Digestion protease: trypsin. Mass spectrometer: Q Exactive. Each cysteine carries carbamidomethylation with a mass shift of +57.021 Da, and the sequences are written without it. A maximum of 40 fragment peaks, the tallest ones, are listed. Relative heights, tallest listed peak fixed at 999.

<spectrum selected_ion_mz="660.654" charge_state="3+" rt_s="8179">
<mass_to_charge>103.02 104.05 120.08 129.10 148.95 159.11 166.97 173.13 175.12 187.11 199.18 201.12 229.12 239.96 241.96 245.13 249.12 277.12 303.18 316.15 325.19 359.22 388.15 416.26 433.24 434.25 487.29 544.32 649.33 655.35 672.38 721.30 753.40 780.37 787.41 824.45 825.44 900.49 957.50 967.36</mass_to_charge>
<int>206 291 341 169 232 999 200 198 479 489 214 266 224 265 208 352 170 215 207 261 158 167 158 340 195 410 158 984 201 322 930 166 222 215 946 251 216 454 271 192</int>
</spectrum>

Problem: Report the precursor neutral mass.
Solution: 1978.940 Da, from (m/z − 1.00728) × 3.

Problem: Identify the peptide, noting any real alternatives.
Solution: SVEFEEMDILDQGALQR [99%]

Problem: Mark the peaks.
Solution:
159.11 → a2
544.32 → y5
787.41 → y7
672.38 → y6
187.11 → b2
175.12 → y1
900.49 → y8
120.08 → immonium F
416.26 → y3
655.35 → y6-NH3
104.05 → immonium M
201.12 → VE-CO internal
316.15 → b3
229.12 → VE internal
277.12 → EF internal
303.18 → y2
249.12 → EF-CO internal
721.30 → b6
487.29 → y4

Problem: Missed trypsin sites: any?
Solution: None were missed.

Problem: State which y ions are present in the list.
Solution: y1, y2, y3, y4, y5, y6, y7 and y8.